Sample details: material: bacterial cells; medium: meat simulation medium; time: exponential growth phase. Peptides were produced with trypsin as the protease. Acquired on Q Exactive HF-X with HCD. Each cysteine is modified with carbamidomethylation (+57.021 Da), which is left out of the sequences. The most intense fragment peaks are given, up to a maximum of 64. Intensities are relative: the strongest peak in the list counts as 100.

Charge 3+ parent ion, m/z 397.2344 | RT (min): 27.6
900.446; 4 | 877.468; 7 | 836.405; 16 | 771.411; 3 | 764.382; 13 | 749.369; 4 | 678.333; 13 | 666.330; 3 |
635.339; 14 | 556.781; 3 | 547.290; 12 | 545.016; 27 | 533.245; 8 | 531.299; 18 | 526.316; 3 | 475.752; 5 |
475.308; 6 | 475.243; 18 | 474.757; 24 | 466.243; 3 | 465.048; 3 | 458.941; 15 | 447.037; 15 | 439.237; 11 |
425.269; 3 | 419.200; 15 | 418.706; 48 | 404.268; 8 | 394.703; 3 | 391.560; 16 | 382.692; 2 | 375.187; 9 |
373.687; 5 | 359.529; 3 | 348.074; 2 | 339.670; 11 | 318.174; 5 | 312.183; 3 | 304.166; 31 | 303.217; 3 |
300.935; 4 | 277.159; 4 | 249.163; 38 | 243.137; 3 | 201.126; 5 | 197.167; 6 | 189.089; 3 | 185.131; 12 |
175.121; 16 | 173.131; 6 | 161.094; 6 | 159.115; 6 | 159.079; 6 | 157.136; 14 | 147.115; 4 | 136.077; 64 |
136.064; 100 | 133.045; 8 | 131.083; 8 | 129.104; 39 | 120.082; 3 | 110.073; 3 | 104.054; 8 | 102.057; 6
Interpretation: KLALECATKR
Match probability: 99%
Chemical formula: C50H92N16O15S; Calculated monoisotopic mass: 1188.6649 Da; Precursor error: +13.8 ppm; Share of listed intensity explained: 21%; Cleavages seen: 9 of 9; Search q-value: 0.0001; Organism: Carnobacterium maltaromaticum
Assignments:
900.446; 4 ? | 877.468; 7 y7 | 836.405; 16 ? | 771.411; 3 ? | 764.382; 13 y6 | 749.369; 4 ? | 678.333; 13 ? | 666.330; 3 ? |
635.339; 14 y5 | 556.781; 3 ? | 547.290; 12 ? | 545.016; 27 ? | 533.245; 8 ? | 531.299; 18 y9++ | 526.316; 3 ? | 475.752; 5 ? |
475.308; 6 y4 | 475.243; 18 ? | 474.757; 24 y8++ | 466.243; 3 y8-NH3++ | 465.048; 3 ? | 458.941; 15 ? | 447.037; 15 ? | 439.237; 11 y7++ |
425.269; 3 ? | 419.200; 15 ? | 418.706; 48 ? | 404.268; 8 y3 | 394.703; 3 ? | 391.560; 16 precursor-NH3+++ | 382.692; 2 y6++ | 375.187; 9 ? |
373.687; 5 y6-H2O++ | 359.529; 3 ? | 348.074; 2 ? | 339.670; 11 ? | 318.174; 5 y5++ | 312.183; 3 ? | 304.166; 31 ? | 303.217; 3 y2 |
300.935; 4 ? | 277.159; 4 ? | 249.163; 38 ? | 243.137; 3 ? | 201.126; 5 ? | 197.167; 6 ? | 189.089; 3 ? | 185.131; 12 ? |
175.121; 16 y1 | 173.131; 6 ? | 161.094; 6 ? | 159.115; 6 ? | 159.079; 6 ? | 157.136; 14 ? | 147.115; 4 ? | 136.077; 64 ? |
136.064; 100 ? | 133.045; 8 imm(C(cam)) | 131.083; 8 ? | 129.104; 39 ? | 120.082; 3 ? | 110.073; 3 ? | 104.054; 8 ? | 102.057; 6 imm(E)